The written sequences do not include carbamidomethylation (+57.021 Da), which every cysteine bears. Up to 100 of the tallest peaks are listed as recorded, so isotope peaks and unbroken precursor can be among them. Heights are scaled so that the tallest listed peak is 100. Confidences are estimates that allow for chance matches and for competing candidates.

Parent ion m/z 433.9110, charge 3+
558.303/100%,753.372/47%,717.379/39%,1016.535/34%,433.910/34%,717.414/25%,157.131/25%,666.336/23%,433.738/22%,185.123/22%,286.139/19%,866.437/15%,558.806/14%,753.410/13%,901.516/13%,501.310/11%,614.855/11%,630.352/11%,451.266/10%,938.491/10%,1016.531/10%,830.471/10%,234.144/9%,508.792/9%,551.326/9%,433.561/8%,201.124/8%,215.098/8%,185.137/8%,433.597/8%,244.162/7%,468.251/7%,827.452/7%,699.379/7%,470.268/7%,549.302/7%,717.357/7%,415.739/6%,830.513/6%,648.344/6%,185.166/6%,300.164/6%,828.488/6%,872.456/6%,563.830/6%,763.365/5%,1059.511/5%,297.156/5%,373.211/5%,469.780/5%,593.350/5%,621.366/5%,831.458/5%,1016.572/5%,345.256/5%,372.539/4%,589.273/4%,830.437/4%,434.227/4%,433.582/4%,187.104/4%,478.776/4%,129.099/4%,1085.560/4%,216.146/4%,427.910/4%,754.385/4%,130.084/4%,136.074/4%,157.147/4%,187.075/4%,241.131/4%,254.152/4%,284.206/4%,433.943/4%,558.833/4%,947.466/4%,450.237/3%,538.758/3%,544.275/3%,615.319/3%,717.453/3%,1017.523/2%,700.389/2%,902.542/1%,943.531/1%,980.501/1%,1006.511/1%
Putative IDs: {"ALVDALSETRPK": "99%"}
Chemical formula: C56H98N16O19 | Calculated monoisotopic mass: 1298.7194 Da | Precursor error: -6.3 ppm | Matched intensity: 46% | Bonds covered: 9 of 11 | Order taken from the database: T9-R10, P11-K12
Assigned peaks: 244.16 (y2), 501.31 (y4), 630.35 (y5), 717.38 (y6), 830.47 (y7), 415.74 (y7++), 901.52 (y8), 451.27 (y8++), 1016.54 (y9), 558.30 (y10++), 372.54 (y10+++), 614.86 (y11++), 470.27 (b5), 130.08 (y1-NH3), 699.38 (y6-H2O), 549.30 (y10-H2O++), 157.13 (a2), 427.91 (precursor-H2O+++), 433.91 (precursor+++), 201.12 (int. LS), 286.14 (int. VDA), 558.81 (y10++ 13C), 700.39 (y6-H2O 13C)

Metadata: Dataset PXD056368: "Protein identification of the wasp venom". Conditions of this sample: organism: Vespa mandarinia; material: venom sac (female wasp); extract: acetone-precipitated protein, SDS-PAGE in-gel tryptic digest. The proteins were cleaved with trypsin. Run on TripleTOF 5600+.